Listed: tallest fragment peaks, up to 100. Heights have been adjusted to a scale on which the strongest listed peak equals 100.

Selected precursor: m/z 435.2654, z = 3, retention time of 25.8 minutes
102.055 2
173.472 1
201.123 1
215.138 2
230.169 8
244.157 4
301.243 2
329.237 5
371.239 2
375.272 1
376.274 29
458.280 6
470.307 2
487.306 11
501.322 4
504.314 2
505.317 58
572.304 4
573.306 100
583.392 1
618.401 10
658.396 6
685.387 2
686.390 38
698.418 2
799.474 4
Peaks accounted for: 376.274 [y1 +K[+229.1629]] | 505.317 [y2 +E] | 618.401 [y3 +L] | 329.237 [b1 +[+229.1629]-V] | 458.280 [b2 +E] | 573.306 [b3 +D] | 686.390 [b4 +L] | 799.474 [b5 +L] | 487.306 [y2-18] | 244.157 [y2-18(2+)] | 301.243 [a1] | 658.396 [a4] | 102.055 [immonium E] | 230.169 [cleaved tag]
Potential peptides:
* [+229.1629]-VEDLLEK[+229.1629] (0.99)
Mods: a TMT 6/10/11-plex tag on the N-terminus and a TMT 6/10/11-plex tag on K7; Monoisotopic mass: 1302.7801 Da; Matched intensity: 92%; Cleavages seen: 6 of 6; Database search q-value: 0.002; Protein match: Ca3427-like PBP 2 domain-containing protein (CTHT_0050400, G0SD13); Position in protein: 216-222; Measured neutral mass: 1302.774 Da; Residues whose order the peaks leave open: none

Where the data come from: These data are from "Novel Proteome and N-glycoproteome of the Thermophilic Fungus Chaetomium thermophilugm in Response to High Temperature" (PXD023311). The sample is from Thermochaetoides thermophila. Recorded for this sample: strain: CGMCC 3.17990; material: mycelium; medium: CCM medium; time: 3 days growth; temperature: 30, 50 and 55 °C mixed in one TMT set; fraction: 11. Digestion: trypsin. Instrument: Q Exactive Plus; fragmentation: HCD.